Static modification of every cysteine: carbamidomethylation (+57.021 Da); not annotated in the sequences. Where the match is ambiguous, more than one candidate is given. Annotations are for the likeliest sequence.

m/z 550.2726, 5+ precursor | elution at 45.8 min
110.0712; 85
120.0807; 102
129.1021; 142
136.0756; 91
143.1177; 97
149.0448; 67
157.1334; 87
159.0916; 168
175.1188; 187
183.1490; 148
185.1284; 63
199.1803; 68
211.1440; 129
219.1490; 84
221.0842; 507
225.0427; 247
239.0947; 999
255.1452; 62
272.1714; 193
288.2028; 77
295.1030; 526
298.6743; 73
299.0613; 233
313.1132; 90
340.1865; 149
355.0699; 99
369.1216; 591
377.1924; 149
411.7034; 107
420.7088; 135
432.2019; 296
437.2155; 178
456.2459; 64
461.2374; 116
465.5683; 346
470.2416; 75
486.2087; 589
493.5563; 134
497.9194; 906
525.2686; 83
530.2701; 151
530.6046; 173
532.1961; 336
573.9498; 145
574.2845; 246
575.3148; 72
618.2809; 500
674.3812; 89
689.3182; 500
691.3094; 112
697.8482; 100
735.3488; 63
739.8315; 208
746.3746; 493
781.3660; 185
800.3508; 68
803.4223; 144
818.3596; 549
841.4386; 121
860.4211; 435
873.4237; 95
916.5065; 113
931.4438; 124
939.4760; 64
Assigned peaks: [(175.1188, "y_1"), (272.1714, "y_2"), (432.2019, "y_3"), (618.2809, "y_4"), (689.3182, "y_5"), (818.3596, "y_6"), (931.4438, "y_7"), (525.2686, "b_4"), (377.1924, "b_6++"), (420.7088, "b_7++"), (939.4760, "b_8"), (470.2416, "b_8++"), (697.8482, "b_12++"), (465.5683, "b_12+++"), (746.3746, "b_13++"), (497.9194, "b_13+++"), (530.2701, "b_14+++"), (860.4211, "b_15++"), (573.9498, "b_15+++"), (255.1452, "y_2-NH3"), (800.3508, "y_6-H2O"), (411.7034, "b_7-H2O++"), (461.2374, "b_8-H2O++"), (183.1490, "int. PL-CO"), (211.1440, "int. PL"), (340.1865, "int. PLE"), (110.0712, "Imm-H"), (159.0916, "Imm-W"), (530.6046, "b_14+++ isotope"), (574.2845, "b_15+++ isotope")]
Call: HIHHVESVPSRDPPMPLEAWCPR
Estimated confidence: 0.99
Mods: only the fixed ones | Formula: C121H183N37O33S2 | Calculated monoisotopic mass: 2746.3220 Da | Precursor error: +1.7 ppm | Explained intensity: 51% | Backbone bonds with an ion: 15 of 22 | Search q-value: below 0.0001 | Protein match: E3 ubiquitin-protein ligase CBL-B (CBLB, Q13191) | Protein positions: 574-596 | Organism: Homo sapiens

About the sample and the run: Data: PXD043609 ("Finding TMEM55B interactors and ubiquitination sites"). organism=Homo sapiens. Recorded for this sample: strain: U2OS; material: cells; genotype: overexpression of TMEM55B-GFP; extract: GFP immunoprecipitation, gel bands. Protein digestion was performed with trypsin. Recorded with HCD fragmentation (instrument: Orbitrap Fusion Lumos).